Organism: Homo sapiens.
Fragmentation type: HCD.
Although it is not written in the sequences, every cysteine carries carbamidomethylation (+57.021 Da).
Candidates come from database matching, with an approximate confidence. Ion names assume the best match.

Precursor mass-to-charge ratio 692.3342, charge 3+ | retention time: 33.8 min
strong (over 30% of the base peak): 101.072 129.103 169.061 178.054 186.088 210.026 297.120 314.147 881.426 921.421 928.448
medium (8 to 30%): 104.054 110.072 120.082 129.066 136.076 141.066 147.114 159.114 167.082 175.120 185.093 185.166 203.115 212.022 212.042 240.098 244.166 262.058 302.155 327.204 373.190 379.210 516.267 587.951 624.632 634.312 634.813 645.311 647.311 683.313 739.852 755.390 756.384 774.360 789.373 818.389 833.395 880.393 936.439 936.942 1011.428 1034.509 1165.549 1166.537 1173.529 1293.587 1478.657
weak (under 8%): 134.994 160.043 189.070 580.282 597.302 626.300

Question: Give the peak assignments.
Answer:
175.120 → y1
379.210 → y3
516.267 → y4
645.311 → y5
774.360 → y6
921.421 → y7
1034.509 → y8
1165.549 → y9
1293.587 → y10
647.311 → y10++
739.852 → y12++
789.373 → y13++
881.426 → y15++
587.951 → y15+++
186.088 → b2
314.147 → b3
597.302 → b6
936.439 → y16-H2O++
936.942 → y16-NH3++
169.061 → b2-NH3
297.120 → b3-NH3
580.282 → b6-NH3
167.082 → int(PS-H2O)
185.093 → int(PS)
373.190 → int(QMI)
101.072 → immonium Q
104.054 → immonium M
110.072 → immonium H
120.082 → immonium F

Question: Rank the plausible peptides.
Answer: GQQPSVGQQMIFEEHGFR, very high